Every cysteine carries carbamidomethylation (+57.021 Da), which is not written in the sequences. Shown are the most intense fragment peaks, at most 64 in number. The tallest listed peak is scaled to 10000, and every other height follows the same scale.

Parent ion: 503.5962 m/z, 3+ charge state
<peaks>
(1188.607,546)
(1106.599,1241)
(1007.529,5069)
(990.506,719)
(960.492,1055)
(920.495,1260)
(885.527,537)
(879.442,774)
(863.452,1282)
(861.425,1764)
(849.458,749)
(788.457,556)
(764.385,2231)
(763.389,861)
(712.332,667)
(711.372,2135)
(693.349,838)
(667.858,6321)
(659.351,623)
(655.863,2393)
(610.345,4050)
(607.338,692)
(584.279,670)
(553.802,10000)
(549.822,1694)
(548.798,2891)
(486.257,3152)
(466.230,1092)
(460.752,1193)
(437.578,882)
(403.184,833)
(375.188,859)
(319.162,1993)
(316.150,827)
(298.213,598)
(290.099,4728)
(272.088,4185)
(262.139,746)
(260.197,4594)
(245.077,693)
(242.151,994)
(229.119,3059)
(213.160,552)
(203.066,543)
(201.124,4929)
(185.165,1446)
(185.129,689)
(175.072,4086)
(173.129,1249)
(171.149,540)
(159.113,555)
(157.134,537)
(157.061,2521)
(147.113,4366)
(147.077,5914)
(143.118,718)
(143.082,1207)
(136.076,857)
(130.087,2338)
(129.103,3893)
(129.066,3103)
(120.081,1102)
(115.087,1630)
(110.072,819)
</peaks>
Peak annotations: y1 +K 147.113, y2 +D 262.139, y3 +G 319.162, y4 +F 466.230, y7 +NRL 849.458, y8 +A 920.495, y8++ 460.752, y9 +S 1007.529, y10 +V 1106.599, y10++ 553.802, y11++ +L 610.345, y12++ +D 667.858, y13++ +S 711.372, b2 +SS 175.072, b3 +D 290.099, b4 +L 403.184, y1-H2O 129.103, y1-NH3 130.087, y9-NH3 990.506, y12-NH3++ 659.351, b2-H2O 157.061, b3-H2O 272.088, a2 147.077, a4 375.188, int LV-CO 185.165, int DL-CO 201.124, int SD 203.066, int LV 213.160, int DL 229.119, int SDL 316.150, Imm-F 120.081
Peptide matches:
1. SSDLVSANRLFGDK, probability 0.99
Modifications: none | Precursor mass error: +2.4 ppm | Matched intensity: 66% | Backbone bonds with an ion: 11 of 13 | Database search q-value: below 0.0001 | Protein match: Antithrombin-III (Serpinc1, P32261) | Residues whose order the peaks leave open: N8-L10

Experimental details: Sample: Mus musculus. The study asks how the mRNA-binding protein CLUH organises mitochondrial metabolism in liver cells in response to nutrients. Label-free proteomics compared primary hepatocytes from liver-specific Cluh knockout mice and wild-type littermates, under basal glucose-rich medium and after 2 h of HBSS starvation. The sample: material: primary hepatocytes; genotype: liver-specific Cluh knockout. The proteins had been digested by trypsin. The mass spectrometer used was Q Exactive, with HCD as the fragmentation method.